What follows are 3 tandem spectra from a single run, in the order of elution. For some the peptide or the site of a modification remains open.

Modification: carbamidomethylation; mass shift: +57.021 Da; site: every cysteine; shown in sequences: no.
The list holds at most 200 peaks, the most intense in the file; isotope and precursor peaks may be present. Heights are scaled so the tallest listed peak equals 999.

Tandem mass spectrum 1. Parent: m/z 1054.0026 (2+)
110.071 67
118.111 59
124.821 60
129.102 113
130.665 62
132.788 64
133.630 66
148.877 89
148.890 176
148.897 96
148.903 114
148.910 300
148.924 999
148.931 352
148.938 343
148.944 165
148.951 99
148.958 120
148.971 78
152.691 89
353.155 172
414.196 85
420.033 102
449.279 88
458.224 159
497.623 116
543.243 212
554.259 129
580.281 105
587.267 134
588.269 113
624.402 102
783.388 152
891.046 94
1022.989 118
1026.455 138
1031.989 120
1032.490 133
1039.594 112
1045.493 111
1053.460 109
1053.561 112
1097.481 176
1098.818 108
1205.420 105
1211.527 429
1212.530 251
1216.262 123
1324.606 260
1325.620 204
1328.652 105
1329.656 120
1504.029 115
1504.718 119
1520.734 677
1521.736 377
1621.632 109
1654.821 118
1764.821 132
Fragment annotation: 554.259 = y4+, 1026.455 = y9+, 1097.481 = y10+ +A, 1211.527 = y11+ +N, 1324.606 = y12+ +I, 1520.734 = y14+ +PV, 1764.821 = y16+ +DE, 458.224 = b4+, 587.267 = b5+ +E, 783.388 = b7+ +PV, 1045.493 = parent-NH3++, 1212.530 = y11+ isotope, 1325.620 = y12+ isotope, 1521.736 = y14+ isotope
Candidates:
* (+26)-TSKDEPVINANGTAEEYSR	35%

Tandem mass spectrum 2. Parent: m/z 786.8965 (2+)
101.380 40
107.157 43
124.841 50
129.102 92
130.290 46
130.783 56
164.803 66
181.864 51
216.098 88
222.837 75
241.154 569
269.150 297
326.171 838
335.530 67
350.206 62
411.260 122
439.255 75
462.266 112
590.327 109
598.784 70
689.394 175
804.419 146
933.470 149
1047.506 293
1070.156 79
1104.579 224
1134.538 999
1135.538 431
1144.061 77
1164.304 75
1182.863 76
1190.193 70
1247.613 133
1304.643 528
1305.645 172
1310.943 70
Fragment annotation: 462.266 = y4+, 590.327 = y5+ +Q, 689.394 = y6+ +V, 804.419 = y7+ +D, 933.470 = y8+ +E, 1047.506 = y9+ +N, 1134.538 = y10+ +S, 1247.613 = y11+ +I, 1304.643 = y12+ +G, 269.150 = b2+ +(+26)-EL, 326.171 = b3+ +G, 439.255 = b4+ +I, 241.154 = a2+, 411.260 = a4+, 216.098 = int. QS, 1135.538 = y10+ isotope, 1305.645 = y12+ isotope
Candidates:
* (+26)-ELGISNEDVQSLSR	90%
Calculated monoisotopic mass: 1571.7791 Da

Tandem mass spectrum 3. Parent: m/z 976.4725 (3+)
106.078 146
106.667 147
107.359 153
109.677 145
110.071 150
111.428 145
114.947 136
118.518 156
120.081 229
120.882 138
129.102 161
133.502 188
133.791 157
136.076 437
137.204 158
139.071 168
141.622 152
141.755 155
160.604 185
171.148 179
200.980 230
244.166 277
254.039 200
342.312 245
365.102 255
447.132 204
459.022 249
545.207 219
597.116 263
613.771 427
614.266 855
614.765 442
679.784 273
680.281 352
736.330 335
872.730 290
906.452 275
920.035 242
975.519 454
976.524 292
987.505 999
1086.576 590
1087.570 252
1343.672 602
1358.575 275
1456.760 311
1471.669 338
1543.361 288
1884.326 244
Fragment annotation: 987.505 = y8+, 1086.576 = y9+ +V, 1343.672 = y12+ +GAE, 1456.760 = y13+ +L, 614.266 = b10++, 1358.575 = b11+ +M, 679.784 = b11++, 1471.669 = b12+ +L, 736.330 = b12++, 110.071 = H immonium, 120.081 = F immonium, 136.076 = Y immonium, 614.765 = b10++ isotope, 680.281 = b11++ isotope
Candidates:
* FLHAN(deam)HNYNDMLLGAEVGYAFFINR	35%
* FLHANHN(deam)YNDMLLGAEVGYAFFINR	30%
* FLHANHNYN(deam)DMLLGAEVGYAFFINR	20%
Localization is not certain.

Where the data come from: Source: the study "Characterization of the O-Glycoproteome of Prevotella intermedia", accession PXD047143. The material is from Prevotella intermedia ATCC 25611 = DSM 20706. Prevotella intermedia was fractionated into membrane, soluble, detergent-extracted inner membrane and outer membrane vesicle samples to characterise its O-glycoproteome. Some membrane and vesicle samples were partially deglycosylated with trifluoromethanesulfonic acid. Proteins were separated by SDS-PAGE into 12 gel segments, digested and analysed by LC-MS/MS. Recorded for this sample: strain: ATCC 25611. Proteolysis: trypsin. Mass spectrometer used: Orbitrap Fusion Lumos.